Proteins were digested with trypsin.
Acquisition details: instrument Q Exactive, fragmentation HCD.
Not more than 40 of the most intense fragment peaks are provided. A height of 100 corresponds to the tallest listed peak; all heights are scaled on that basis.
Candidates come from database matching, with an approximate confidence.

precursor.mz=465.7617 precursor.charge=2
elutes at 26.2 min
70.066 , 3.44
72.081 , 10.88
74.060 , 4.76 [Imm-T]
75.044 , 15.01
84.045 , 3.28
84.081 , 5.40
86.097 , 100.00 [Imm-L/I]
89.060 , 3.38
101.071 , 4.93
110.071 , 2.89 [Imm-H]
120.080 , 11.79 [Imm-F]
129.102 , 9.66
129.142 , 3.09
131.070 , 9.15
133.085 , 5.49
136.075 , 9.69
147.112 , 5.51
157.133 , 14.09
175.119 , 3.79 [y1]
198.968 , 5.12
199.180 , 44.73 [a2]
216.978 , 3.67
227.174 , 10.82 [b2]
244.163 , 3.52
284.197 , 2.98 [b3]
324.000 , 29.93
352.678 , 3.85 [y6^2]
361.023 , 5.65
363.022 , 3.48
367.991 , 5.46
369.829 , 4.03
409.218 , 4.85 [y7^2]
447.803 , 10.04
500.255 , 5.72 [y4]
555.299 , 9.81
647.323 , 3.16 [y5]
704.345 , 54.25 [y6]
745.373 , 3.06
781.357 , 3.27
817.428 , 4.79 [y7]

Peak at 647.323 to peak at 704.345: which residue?
Taking the difference yields 57.022, in agreement with glycine (G), residue mass 57.021.

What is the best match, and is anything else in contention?
LLGFTSHR, confident